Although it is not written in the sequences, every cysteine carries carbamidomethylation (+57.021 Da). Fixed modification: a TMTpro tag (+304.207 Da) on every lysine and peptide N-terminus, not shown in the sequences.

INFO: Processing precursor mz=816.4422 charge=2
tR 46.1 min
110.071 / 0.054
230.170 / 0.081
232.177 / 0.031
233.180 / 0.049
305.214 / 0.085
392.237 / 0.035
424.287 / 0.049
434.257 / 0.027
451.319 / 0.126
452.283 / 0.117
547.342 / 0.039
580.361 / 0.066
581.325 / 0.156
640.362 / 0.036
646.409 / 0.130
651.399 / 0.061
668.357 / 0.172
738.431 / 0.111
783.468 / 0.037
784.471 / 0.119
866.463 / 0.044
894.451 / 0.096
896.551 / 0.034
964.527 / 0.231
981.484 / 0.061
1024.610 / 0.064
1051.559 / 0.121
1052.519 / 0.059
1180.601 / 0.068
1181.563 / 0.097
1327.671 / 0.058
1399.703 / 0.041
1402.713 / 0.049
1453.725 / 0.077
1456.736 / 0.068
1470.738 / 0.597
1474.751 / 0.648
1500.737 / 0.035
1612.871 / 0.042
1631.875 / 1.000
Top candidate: FESPESAEK - near certain
Modified residues: only the fixed ones
Calculated mass: 1630.8699 Da
Precursor error: -0.1 ppm
Intensity explained: 54%
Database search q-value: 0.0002
Precursor neutral mass: 1630.870 Da
Ion assignments: 305.21 = tag ion; 424.29 = a1; 451.32 = y1; 452.28 = b1; 580.36 = y2; 581.33 = b2; 640.36 = a3; 651.40 = y3; 668.36 = b3; 738.43 = y4; 866.46 = a5; 894.45 = b5; 964.53 = y6; 981.48 = b6; 1051.56 = y7; 1052.52 = b7; 1180.60 = y8; 1181.56 = b8; 1631.88 = p

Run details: The material is from Rattus norvegicus. Conditions of this sample: material: hippocampus; time: aged (70 weeks old at start); tmt mix: ethanol gavage and water gavage rats; fraction: 20. Enzyme used for proteolysis: trypsin. Instrument = Q Exactive HF.